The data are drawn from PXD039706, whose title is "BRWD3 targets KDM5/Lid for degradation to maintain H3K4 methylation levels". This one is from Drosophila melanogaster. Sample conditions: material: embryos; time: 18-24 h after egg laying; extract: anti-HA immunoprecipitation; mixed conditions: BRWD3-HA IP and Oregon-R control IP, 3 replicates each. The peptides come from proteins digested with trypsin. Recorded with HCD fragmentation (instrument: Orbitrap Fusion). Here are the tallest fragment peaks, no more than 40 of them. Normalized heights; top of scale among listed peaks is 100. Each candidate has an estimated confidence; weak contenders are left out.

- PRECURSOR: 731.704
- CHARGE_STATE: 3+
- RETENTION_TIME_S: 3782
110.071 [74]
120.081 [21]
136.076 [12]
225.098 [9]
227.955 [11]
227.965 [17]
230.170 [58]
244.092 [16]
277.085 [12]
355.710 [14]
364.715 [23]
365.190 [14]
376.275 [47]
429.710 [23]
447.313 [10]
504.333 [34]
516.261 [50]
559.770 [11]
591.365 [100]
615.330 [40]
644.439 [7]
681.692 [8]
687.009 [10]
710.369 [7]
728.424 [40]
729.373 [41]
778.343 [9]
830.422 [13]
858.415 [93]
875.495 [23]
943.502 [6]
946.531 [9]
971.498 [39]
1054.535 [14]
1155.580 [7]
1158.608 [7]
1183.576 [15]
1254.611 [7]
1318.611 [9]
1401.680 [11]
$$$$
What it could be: {"(tmt)-GNDVNELM(ox)EAFHSQK(tmt)": 0.99}
PTMs: a TMT 6/10/11-plex tag on the N-terminus, oxidation on M8 and a TMT 6/10/11-plex tag on K15 | Formula: C88[13C]8H151N23[15N]2O31S | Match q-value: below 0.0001 | Stretches of unproven order: G1-D3, M8-E9
Identified fragments: H immonium (110.07); F immonium (120.08); internal HS (225.10); tag ion (230.17); internal NE (244.09); internal M(ox)E (277.09); y4-H2O^2 (355.71); y4^2 (364.72); y1 (376.28); y2 (504.33); b3 (516.26); y3 (591.37); b4 (615.33); prec-CH4SO^3 (710.37); y4 (728.42); b5 (729.37); y12-H2O^2 (830.42); b6 (858.42); y5 (875.50); a7 (943.50); y6 (946.53); b7 (971.50); b8-CH4SO (1054.54); y8-CH4SO (1158.61); b9-CH4SO (1183.58); b10-CH4SO (1254.61); b10 (1318.61); b11-CH4SO (1401.68)